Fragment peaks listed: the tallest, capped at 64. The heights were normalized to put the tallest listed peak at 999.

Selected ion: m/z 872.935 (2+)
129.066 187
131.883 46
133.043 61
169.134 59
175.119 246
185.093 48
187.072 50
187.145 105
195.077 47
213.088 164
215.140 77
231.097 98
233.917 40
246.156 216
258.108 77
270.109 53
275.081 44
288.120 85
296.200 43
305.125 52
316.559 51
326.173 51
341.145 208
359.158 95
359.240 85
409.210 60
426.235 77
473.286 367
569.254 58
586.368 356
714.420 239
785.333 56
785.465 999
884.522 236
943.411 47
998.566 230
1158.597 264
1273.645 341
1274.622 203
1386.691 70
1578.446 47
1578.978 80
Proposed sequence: AGETLDC[+57.0215]NVAQLNLAR
Reliability: 0.99
Chemical formula: C71H121N23O26S | Theoretical neutral mass: 1743.8574 Da | Matched intensity: 83% | Species: Sordaria macrospora | Residues the ladder does not order: A1-G2
Explained peaks:
m/z 175.119: y1
m/z 246.156: y2
m/z 359.240: y3
m/z 473.286: y4
m/z 586.368: y5
m/z 714.420: y6
m/z 785.465: y7
m/z 884.522: y8
m/z 998.566: y9
m/z 1158.597: y10
m/z 1273.645: y11
m/z 1386.691: y12
m/z 129.066: b2
m/z 258.108: b3
m/z 359.158: b4
m/z 341.145: b4-18
m/z 569.254: b6-18
m/z 187.072: int. GE
m/z 187.145: int. TL-28
m/z 213.088: int. ET-18
m/z 215.140: int. TL
m/z 231.097: int. ET
m/z 270.109: int. GET-18
m/z 275.081: int. C[+57.0215]N
m/z 288.120: int. GET
m/z 133.043: immonium C(cam)

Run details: Sample: Sordaria macrospora. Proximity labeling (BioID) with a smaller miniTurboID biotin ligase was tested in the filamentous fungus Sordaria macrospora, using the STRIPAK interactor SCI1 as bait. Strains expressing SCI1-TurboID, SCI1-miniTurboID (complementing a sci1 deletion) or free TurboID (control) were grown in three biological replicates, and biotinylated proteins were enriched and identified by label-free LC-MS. Experimental condition: material: mycelium, biotin affinity-enriched proteins; medium: Biomalt maize medium. Protease: trypsin. The instrument in this experiment was Q Exactive HF. Multiply charged fragments may be listed at their singly charged m/z, since the data were charge-deconvoluted.